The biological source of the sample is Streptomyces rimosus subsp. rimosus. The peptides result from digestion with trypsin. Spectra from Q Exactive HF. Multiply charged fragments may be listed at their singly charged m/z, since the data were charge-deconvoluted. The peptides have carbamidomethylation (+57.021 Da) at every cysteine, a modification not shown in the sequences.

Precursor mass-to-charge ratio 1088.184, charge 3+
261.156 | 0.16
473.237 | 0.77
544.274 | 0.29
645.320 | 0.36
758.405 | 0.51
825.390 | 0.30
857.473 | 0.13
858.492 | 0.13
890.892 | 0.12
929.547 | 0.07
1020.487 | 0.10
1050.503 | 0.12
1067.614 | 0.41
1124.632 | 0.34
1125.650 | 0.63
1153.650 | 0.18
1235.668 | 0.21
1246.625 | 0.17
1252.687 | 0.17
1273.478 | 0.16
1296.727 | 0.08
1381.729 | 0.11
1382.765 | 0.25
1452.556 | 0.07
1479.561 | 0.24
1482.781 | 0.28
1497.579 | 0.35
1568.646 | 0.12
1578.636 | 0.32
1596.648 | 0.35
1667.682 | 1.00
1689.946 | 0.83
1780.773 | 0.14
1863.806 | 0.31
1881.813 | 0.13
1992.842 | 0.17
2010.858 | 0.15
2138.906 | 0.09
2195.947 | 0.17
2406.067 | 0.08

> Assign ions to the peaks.
261.156: y(3) | 473.237: y(5) | 544.274: y(6) | 645.320: y(7) | 758.405: y(8) | 857.473: y(9) | 1067.614: y(11) | 1124.632: y(12) | 1252.687: y(13) | 1381.729: y(14) | 1482.781: y(15) | 1273.478: b(11) | 1497.579: b(13) | 1596.648: b(14) | 1667.682: b(15) | 1780.773: b(16) | 890.892: b(16)++ | 1881.813: b(17) | 2010.858: b(18) | 2138.906: b(19) | 2195.947: b(20) | 2406.067: b(22) | 1235.668: y(13)-NH3 | 1479.561: b(13)-H2O | 1578.636: b(14)-H2O | 1863.806: b(17)-H2O | 1992.842: b(18)-H2O | 1568.646: a(14)

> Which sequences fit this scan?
{"SNDGSWSSHWEHSVALTEQGPLVLTAPDGGK": 0.99}